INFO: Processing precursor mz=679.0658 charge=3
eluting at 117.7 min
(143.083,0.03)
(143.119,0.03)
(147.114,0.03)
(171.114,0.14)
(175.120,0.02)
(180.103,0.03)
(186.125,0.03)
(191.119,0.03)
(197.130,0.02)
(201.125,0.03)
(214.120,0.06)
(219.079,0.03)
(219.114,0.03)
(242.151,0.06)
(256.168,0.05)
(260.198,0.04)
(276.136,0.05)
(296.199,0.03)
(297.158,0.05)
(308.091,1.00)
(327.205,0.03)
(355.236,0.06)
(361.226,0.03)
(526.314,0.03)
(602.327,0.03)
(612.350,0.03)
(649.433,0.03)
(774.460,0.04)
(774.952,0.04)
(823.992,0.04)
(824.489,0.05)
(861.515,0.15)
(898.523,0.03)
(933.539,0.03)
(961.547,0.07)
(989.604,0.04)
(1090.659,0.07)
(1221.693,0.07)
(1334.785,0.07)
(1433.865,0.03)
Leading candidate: IGAFVNVLMTKPDLYLLK (confidence 0.99)
PTMs: none
Chemical formula: C97H159N21O24S
Bonds covered: 14 of 17
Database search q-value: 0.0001
Order not shown by the fragments: P12-D13, L14-L16
Annotated peaks:
  147.114 y1
  260.198 y2
  649.433 y5
  861.515 y7
  989.604 y8
  1090.659 y9
  1221.693 y10
  1334.785 y11
  1433.865 y12
  774.460 y13++
  823.992 y14++
  961.547 y17++
  171.114 b2
  242.151 b3
  602.327 b6
  143.119 a2
  276.136 internal GAF
  327.205 internal NVL
  824.489 y14++ 13C

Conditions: Species in the dataset: Ixodes scapularis and Oryctolagus cuniculus. The digestion used trypsin. These spectra were measured on Q Exactive HF.